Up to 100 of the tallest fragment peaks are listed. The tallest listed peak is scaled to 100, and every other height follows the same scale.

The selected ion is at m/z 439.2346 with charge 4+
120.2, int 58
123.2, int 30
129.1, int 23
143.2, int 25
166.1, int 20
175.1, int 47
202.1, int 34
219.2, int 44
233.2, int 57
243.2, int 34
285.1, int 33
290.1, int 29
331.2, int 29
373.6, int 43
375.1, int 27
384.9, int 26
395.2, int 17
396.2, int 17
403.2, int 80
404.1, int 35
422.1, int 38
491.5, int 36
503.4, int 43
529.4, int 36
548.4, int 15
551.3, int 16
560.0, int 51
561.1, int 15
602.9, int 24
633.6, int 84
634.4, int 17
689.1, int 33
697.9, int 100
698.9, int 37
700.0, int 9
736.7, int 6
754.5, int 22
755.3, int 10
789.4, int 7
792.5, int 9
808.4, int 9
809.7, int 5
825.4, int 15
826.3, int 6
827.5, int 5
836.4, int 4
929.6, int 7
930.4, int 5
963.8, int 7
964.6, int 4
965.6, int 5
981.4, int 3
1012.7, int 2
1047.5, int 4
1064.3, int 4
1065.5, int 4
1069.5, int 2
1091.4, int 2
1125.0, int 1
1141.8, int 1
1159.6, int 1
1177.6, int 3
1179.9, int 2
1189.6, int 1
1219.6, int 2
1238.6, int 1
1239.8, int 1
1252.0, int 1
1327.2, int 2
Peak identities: no assignments
Peptide: unidentified

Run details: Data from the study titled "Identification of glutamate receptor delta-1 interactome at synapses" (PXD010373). The sample was prepared from Mus musculus. Sample details: strain: Swiss; material: brain synaptic membrane fraction; time: postnatal day 15; extract: immunoprecipitation, on-bead tryptic digest. The sample was digested using trypsin. The measurements used Orbitrap Fusion Lumos as the mass spectrometer and HCD for fragmentation. Fragments were measured at unit resolution, so match them within 0.5 m/z.